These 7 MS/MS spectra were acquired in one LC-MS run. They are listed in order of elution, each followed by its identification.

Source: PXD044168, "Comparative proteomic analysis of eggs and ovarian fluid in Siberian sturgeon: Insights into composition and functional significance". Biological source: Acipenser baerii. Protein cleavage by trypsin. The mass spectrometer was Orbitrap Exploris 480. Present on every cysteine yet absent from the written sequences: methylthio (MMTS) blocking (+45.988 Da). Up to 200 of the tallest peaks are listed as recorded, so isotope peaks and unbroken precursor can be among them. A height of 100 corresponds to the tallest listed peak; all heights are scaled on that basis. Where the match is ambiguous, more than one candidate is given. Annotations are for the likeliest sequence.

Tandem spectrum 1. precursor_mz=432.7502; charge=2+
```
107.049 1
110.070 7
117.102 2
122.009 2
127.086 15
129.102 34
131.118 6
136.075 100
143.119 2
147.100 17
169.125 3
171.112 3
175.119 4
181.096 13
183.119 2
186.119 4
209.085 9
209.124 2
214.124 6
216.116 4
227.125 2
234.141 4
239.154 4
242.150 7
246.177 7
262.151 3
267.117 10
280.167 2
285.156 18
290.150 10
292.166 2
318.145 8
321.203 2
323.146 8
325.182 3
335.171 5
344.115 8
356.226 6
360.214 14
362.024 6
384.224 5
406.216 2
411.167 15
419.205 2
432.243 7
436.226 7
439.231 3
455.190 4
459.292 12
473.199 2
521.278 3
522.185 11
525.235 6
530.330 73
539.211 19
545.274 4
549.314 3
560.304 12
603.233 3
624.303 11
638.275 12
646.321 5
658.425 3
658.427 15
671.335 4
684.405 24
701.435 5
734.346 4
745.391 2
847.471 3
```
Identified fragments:
- 246.18: y2 +VK
- 459.29: y4 +VN
- 530.33: y5 +A
- 701.44: y6 +K[+43.0058]
- 335.17: b2 +YK[+43.0058]
- 406.22: b3 +A
- 129.10: y1-18
- 684.41: y6-17
- 318.15: b2-17
- 285.16: int(AVN)
- 384.22: int(AVNV)
- 136.08: immonium Y
Peptide call: YK[+43.0058]AVNVK (prob. 0.90)
PTMs: carbamylation on K2
Molecular formula: C39H65N11O11
Calculated monoisotopic mass: 863.4865 Da
Precursor mass error: -0.8 ppm
Matched intensity: 45%
Residues whose order the peaks leave open: V4-N5, V6-K7

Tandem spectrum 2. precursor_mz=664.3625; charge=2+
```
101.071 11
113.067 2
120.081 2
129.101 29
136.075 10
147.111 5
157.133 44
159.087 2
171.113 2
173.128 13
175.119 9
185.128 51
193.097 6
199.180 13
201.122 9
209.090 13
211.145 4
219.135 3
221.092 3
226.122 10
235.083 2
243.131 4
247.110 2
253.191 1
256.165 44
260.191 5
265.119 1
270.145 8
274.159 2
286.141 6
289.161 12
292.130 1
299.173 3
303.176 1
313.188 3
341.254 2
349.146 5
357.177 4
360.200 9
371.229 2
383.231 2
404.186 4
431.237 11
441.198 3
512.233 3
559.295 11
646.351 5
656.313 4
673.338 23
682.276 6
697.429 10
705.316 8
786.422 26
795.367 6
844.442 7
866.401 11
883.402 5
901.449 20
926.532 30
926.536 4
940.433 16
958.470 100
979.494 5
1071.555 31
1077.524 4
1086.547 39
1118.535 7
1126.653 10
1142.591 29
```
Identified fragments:
- 175.12: y1 +R
- 303.18: y2 +Q
- 360.20: y3 +G
- 431.24: y4 +A
- 559.30: y5 +Q
- 673.34: y6 +N
- 786.42: y7 +L
- 901.45: y8 +D
- 958.47: y9 +G
- 1071.56: y10 +L
- 1142.59: y11 +A
- 185.13: b2 +AL
- 256.17: b3 +A
- 656.31: y6-17
- 157.13: a2
- 171.11: int(LG)
- 286.14: int(LGD)
- 357.18: int(ALGD)
- 101.07: immonium Q
Peptide call: ALALGDLNQAGQR selected as M+1 (prob. 0.99)
PTMs: none
Molecular formula: C55H95N19O19
Calculated monoisotopic mass: 1325.7052 Da
Matched intensity: 55%
Residues whose order the peaks leave open: A1-L2

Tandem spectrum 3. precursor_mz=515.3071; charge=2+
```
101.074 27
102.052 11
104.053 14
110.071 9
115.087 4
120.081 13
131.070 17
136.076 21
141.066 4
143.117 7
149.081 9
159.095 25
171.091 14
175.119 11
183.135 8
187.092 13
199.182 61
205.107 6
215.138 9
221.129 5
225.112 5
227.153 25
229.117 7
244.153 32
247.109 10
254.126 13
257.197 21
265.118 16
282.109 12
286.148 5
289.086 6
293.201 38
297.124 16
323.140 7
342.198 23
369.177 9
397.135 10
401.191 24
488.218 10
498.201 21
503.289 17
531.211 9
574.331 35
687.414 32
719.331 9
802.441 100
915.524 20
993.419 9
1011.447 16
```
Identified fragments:
- 175.12: y1 +R
- 574.33: y5
- 687.41: y6 +L
- 802.44: y7 +D
- 915.52: y8 +L
- 342.20: b3 +LLD
- 199.18: a2
Peptide call: LLDLQALSR selected as M+1 (prob. 0.98)
PTMs: none
Molecular formula: C45H81N13O14
Calculated monoisotopic mass: 1027.6026 Da
Matched intensity: 33%
From protein: Dynein heavy chain 7, axonemal-like (Dnah3, A0AAD8DFR8)
Location: 240-248
Residues whose order the peaks leave open: Q5-S8

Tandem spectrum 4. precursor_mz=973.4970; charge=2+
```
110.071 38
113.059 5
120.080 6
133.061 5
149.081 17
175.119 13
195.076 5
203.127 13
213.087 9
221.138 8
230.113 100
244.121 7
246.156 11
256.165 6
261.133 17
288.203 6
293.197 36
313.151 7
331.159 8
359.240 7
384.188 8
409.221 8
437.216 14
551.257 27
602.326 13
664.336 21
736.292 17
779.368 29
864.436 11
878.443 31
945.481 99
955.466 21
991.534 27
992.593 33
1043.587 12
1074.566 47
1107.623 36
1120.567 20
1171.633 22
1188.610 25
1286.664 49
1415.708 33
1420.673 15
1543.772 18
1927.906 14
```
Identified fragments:
- 175.12: y1 +R
- 246.16: y2 +A
- 359.24: y3 +I
- 602.33: y5 +QD
- 1043.59: y9
- 1171.63: y11 +GA
- 1286.66: y12 +N[+0.9840]
- 1415.71: y13 +E
- 1543.77: y14 +Q
- 230.11: b2 +TQ
- 331.16: b3 +T
- 213.09: b2-17
- 313.15: b3-18
- 384.19: b4-18
Peptide call: TQTAQEN[+0.9840]GANTILQDIAR selected as M+1 (prob. 0.90)
PTMs: deamidation on N7
Molecular formula: C79H133N25O32
Calculated monoisotopic mass: 1943.9548 Da
Matched intensity: 32%
Residues whose order the peaks leave open: T1-Q2, G8-A9, N10-L13, Q14-D15

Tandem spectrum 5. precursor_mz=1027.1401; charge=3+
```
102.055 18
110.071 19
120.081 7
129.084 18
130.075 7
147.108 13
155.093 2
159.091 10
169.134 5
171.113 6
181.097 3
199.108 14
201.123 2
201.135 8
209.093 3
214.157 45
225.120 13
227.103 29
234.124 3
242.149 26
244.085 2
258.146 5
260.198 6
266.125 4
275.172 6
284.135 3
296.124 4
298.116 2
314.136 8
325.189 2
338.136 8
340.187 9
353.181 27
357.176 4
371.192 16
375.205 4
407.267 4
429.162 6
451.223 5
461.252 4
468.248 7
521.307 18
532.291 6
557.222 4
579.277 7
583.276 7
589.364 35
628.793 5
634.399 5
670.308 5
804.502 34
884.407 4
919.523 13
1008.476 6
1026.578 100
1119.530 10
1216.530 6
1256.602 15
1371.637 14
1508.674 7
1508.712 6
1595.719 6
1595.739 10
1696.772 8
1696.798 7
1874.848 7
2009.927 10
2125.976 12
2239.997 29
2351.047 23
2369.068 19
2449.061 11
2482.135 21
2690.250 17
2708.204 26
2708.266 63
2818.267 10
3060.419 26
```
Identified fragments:
- 260.20: y2 +IK
- 407.27: y3 +F
- 521.31: y4 +N
- 634.40: y5 +I
- 804.50: y7 +GL
- 919.52: y8 +N[+0.9840]
- 1256.60: y11 +CST
- 628.79: y11(2+)
- 1371.64: y12 +D
- 1508.67: y13 +H
- 1595.72: y14 +S
- 1696.77: y15 +T
- 2125.98: y19
- 2369.07: y21 +QD
- 2482.14: y22 +L
- 2708.20: y24 +PE
- 242.15: b2 +QI
- 371.19: b3 +E
- 468.25: b4 +P
- 2351.05: y21-18
- 2690.25: y24-18
- 225.12: b2-17
- 353.18: b3-18
- 451.22: b4-17
- 579.28: b5-18
- 214.16: a2
- 171.11: int(GL)
- 199.11: int(EP-28)
- 201.12: int(VT)
- 209.09: int(EP-18)
- 227.10: int(EP)
- 340.19: int(IEP)
- 357.18: int(LQD)
- 375.21: int(INF)
- 583.28: int(PELQD)
- 102.06: immonium E
- 110.07: immonium H
- 120.08: immonium F
Peptide call: QIEPELQDNSEVTSHDCSTN[+0.9840]GLINFIK selected as M+1 (prob. 0.90)
PTMs: deamidation on N20
Molecular formula: C129H204N34O49S2
Calculated monoisotopic mass: 3077.3958 Da
Matched intensity: 52%
From protein: Glucose-6-phosphate isomerase (Pgi, A8QXL4)
Location: 525-551
Residues whose order the peaks leave open: Q1-I2, Q7-D8, N9-V12, C17-T19, G21-L22, I26-K27

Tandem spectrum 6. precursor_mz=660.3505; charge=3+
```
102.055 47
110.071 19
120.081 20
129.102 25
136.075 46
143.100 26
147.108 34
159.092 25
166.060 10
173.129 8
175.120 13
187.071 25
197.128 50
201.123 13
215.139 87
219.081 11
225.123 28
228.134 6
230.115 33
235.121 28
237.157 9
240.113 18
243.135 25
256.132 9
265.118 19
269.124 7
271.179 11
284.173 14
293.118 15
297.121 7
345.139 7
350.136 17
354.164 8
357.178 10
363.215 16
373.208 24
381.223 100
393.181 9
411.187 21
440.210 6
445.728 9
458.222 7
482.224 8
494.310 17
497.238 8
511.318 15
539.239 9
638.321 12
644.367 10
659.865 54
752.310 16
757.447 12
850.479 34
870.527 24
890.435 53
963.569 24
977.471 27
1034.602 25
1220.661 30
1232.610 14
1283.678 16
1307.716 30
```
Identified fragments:
- 284.17: y2 +HK
- 381.22: y3 +P
- 494.31: y4 +L
- 850.48: y7 +ENL
- 963.57: y8 +L
- 1034.60: y9 +A
- 1220.66: y11 +GE
- 1307.72: y12 +S
- 243.14: b2 +EL
- 129.10: y1-18
- 363.22: y3-18
- 225.12: b2-18
- 354.16: b3-18
- 411.19: b4-18
- 482.22: b5-18
- 102.06: a1
- 215.14: a2
- 173.13: int(LS-28)
- 187.07: int(EG)
- 201.12: int(LS)
- 228.13: int(NL)
- 235.12: int(PH)
- 357.18: int(LEN)
- 110.07: immonium H
Peptide call: ELEGAGLSGEALENLLPHK selected as M+2 (prob. 0.99)
PTMs: none
Molecular formula: C86H141N23O30
Calculated monoisotopic mass: 1976.0215 Da
Matched intensity: 48%
Residues whose order the peaks leave open: E1-L2, E3-L7, G9-E10, E13-L15, H18-K19

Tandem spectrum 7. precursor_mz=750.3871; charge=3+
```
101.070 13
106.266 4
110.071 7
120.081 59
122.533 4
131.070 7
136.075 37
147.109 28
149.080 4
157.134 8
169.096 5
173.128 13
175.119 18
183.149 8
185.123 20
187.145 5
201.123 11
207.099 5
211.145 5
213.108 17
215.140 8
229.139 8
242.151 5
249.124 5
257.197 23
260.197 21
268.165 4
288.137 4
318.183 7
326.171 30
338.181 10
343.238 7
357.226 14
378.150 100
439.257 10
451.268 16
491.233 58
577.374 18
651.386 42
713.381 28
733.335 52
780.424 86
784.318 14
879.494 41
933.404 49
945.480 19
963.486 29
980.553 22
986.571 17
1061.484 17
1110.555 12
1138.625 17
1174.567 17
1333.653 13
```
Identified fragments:
- 175.12: y1 +R
- 338.18: y2 +Y
- 451.27: y3 +L
- 651.39: y5 +SL
- 780.42: y6 +E
- 879.49: y7 +V
- 980.55: y8 +T
- 1138.63: y10 +GT
- 713.38: b6
- 963.49: b8 +YS
- 1110.56: b9 +F
- 945.48: b8-18
- 343.24: a3
- 173.13: int(TV-28)
- 201.12: int(TV)
- 120.08: immonium F
- 136.08: immonium Y
Peptide call: KLEENVYSFGTTVESLLYR selected as M+1 (prob. 0.99)
PTMs: none
Molecular formula: C102H158N24O33
Calculated monoisotopic mass: 2247.1423 Da
Matched intensity: 43%
From protein: Complex I assembly factor ACAD9, mitochondrial (EOD39_19015, A0A444UZ83)
Residues whose order the peaks leave open: K1-V6, Y7-S8, G10-T11, S15-L16